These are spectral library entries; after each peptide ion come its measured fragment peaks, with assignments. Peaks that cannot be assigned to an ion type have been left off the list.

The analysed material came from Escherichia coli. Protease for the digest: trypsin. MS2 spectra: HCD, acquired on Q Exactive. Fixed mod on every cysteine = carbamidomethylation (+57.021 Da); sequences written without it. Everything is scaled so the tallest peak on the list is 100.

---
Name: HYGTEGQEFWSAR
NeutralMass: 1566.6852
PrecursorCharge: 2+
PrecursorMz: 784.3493
peak_list:
  110.071: 100  # imm(H)
  120.081: 2  # imm(F)
  136.075: 15  # imm(Y)
  158.092: 3  # y1-17
  159.076: 3  # int GT
  159.092: 4  # imm(W)
  175.119: 12  # y1
  221.091: 2  # int YG
  246.156: 3  # y2
  273.134: 60  # a2
  301.129: 47  # b2
  316.162: 2  # y3-17
  333.188: 5  # y3
  340.139: 10  # b3-18
  358.150: 3  # b3
  441.186: 3  # b4-18
  502.239: 2  # y4-17
  519.267: 4  # y4
  666.335: 10  # y5
  775.343: 4  # precursor-18^2+
  795.376: 4  # y6
  923.436: 2  # y7
  980.456: 16  # y8
  1109.499: 6  # y9
  1210.544: 6  # y10
  1249.560: 4  # y11-18
  1250.554: 4  # y11-18 isotope
  1267.568: 42  # y11
  1412.622: 2  # y12-18
  1413.610: 2  # y12-17
  1430.633: 21  # y12
Posterior probability: 99%

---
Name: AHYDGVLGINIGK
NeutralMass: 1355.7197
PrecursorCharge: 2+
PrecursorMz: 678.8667
peak_list:
  110.071: 83  # imm(H)
  129.102: 44  # y1-18
  130.086: 22  # y1-17
  136.076: 33  # imm(Y)
  143.118: 11  # int LG-28
  147.113: 22  # y1
  171.113: 6  # int LG
  181.109: 28  # a2
  186.123: 9  # y2-18
  187.107: 7  # y2-17
  200.139: 15  # int IN-28
  204.134: 35  # y2
  209.103: 100  # b2
  228.134: 10  # int IN
  285.156: 11  # int GIN
  301.128: 6  # int HY
  317.218: 11  # y3
  372.166: 17  # b3
  431.261: 16  # y4
  601.368: 10  # y6
  643.289: 9  # b6
  714.456: 7  # y7
  813.386: 11  # b8
  1148.630: 9  # y11
Posterior probability: 99%

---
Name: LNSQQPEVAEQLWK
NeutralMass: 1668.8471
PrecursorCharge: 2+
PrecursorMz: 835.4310
peak_list:
  129.102: 28  # y1-18
  130.086: 15  # y1-17
  147.113: 17  # y1
  159.091: 16  # imm(W)
  211.108: 11  # b2-17
  228.134: 46  # b2
  315.165: 24  # b3
  326.174: 21  # int PEV
  329.146: 13  # int AEQ
  333.193: 24  # y2
  344.157: 13  # int SQQ
  397.209: 13  # int PEVA
  526.249: 14  # int PEVAE
  574.341: 16  # y4
  654.310: 21  # int PEVAEQ
  774.415: 19  # y6
  1099.577: 100  # y9
  1210.617: 13  # y10-17
Posterior probability: 99%

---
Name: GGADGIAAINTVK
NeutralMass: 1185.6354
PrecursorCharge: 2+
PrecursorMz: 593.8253
peak_list:
  84.081: 46  # imm(K-17)
  86.097: 100  # imm(L/I)
  87.055: 11  # a2
  115.050: 14  # b2
  129.102: 49  # y1-18
  130.086: 21  # y1-17
  147.113: 36  # y1
  186.087: 23  # b3
  244.093: 15  # int GAD
  301.114: 17  # b4
  347.228: 11  # y3
  461.272: 16  # y4
  645.392: 15  # y6
  716.429: 42  # y7
Posterior probability: 99%